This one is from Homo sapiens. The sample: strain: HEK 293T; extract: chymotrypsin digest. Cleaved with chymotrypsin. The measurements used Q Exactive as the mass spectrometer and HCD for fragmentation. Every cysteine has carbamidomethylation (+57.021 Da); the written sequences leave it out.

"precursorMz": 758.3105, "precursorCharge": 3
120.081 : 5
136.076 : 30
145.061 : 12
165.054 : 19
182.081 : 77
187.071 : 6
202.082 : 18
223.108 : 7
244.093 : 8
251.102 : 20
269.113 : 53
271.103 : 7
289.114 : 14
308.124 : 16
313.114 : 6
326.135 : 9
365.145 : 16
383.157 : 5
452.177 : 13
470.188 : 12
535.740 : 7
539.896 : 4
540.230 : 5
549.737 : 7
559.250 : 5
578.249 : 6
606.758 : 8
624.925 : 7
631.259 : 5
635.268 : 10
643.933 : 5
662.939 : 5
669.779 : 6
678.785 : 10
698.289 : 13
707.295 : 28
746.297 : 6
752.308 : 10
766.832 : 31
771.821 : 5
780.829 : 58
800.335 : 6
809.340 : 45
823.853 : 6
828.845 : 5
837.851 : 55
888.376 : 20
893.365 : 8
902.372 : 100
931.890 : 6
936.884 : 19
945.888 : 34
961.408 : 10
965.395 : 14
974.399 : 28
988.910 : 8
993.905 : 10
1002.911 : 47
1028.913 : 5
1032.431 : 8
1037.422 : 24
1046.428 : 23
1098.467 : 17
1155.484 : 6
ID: GGGSGSRGGSGGSHGGGSGFGGESGGSY
Probability: 99%
Mods: none
Molecular formula: C88H129N33O39
Calculated mass: 2271.9125 Da
Matched intensity: 84%
Precursor neutral mass: 2271.910 Da
Residues whose order the peaks leave open: G1-S13
Annotation:
120.081 : 5 "immonium F"
136.076 : 30 "immonium Y"
145.061 : 12 "int(GS)"
165.054 : 19 "n/a"
182.081 : 77 "y1"
187.071 : 6 "int(GE)"
202.082 : 18 "int(GGS)"
223.108 : 7 "n/a"
244.093 : 8 "int(GGE)"
251.102 : 20 "y2-H2O"
269.113 : 53 "y2"
271.103 : 7 "n/a"
289.114 : 14 "int(GSGS)"
308.124 : 16 "y3-H2O"
313.114 : 6 "n/a"
326.135 : 9 "y3"
365.145 : 16 "y4-H2O"
383.157 : 5 "y4"
452.177 : 13 "y5-H2O"
470.188 : 12 "y5"
535.740 : 7 "n/a"
539.896 : 4 "n/a"
540.230 : 5 "n/a"
549.737 : 7 "b14(2+)"
559.250 : 5 "n/a"
578.249 : 6 "b15(2+)"
606.758 : 8 "b16(2+)"
624.925 : 7 "n/a"
631.259 : 5 "n/a"
635.268 : 10 "b17(2+)"
643.933 : 5 "n/a"
662.939 : 5 "n/a"
669.779 : 6 "b18-H2O(2+)"
678.785 : 10 "b18(2+)"
698.289 : 13 "b19-H2O(2+)"
707.295 : 28 "b19(2+)"
746.297 : 6 "n/a"
752.308 : 10 "precursor-H2O(3+)"
766.832 : 31 "n/a"
771.821 : 5 "b20-H2O(2+)"
780.829 : 58 "b20(2+)"
800.335 : 6 "b11-NH3"
809.340 : 45 "b21(2+)"
823.853 : 6 "n/a"
828.845 : 5 "b22-H2O(2+)"
837.851 : 55 "b22(2+)"
888.376 : 20 "n/a"
893.365 : 8 "b23-H2O(2+)"
902.372 : 100 "b23(2+)"
931.890 : 6 "n/a"
936.884 : 19 "b24-H2O(2+)"
945.888 : 34 "b24(2+)"
961.408 : 10 "b13"
965.395 : 14 "b25-H2O(2+)"
974.399 : 28 "b25(2+)"
988.910 : 8 "n/a"
993.905 : 10 "b26-H2O(2+)"
1002.911 : 47 "b26(2+)"
1028.913 : 5 "n/a"
1032.431 : 8 "n/a"
1037.422 : 24 "b27-H2O(2+)"
1046.428 : 23 "b27(2+)"
1098.467 : 17 "b14"
1155.484 : 6 "b15"